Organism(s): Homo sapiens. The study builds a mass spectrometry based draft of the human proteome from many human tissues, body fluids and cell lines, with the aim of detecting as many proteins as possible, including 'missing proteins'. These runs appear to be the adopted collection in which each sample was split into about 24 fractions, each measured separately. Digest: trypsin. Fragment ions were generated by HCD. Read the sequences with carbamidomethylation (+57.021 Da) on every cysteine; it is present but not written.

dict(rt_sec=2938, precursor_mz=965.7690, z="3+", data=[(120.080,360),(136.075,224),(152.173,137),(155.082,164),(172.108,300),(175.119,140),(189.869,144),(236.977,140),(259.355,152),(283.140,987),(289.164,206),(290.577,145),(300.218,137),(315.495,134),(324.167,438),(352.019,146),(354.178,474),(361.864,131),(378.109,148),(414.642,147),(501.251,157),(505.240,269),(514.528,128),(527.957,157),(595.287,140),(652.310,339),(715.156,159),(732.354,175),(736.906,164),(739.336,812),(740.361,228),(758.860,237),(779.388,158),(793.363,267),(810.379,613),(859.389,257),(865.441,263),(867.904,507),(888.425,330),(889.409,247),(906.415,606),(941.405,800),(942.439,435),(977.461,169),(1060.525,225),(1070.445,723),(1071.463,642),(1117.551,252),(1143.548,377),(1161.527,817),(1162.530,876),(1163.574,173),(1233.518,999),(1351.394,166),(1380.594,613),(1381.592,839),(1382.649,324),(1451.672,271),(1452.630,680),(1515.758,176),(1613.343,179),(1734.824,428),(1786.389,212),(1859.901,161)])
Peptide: SVHFGGFSSPGTPGQAFYEMASFSENR isolated at M+1, probability 0.90
Modifications: none; Chemical formula: C129H180N34O41S; Theoretical neutral mass: 2893.2766 Da; Matched intensity: 55%; Protein match: 1-phosphatidylinositol 4,5-bisphosphate phosphodiesterase delta-1 (PLCD1, P51178); Residues: 501-527
Labelled peaks:
- y1, 175.119
- y2, 289.164
- y4, 505.240
- y5, 652.310
- y6, 739.336
- y7, 810.379
- y8, 941.405
- y9, 1070.445
- y10, 1233.518
- y11, 1380.594
- b3, 324.167
- b7, 732.354
- b9, 906.415
- b12, 1161.527
- b19^2+, 977.461
- y7-NH3, 793.363
- int PGQ, 283.140
- int PGQA, 354.178
- int PGQAF, 501.251
- imm F, 120.080
- imm Y, 136.075
- b12 13C, 1162.530
- y11 13C, 1381.592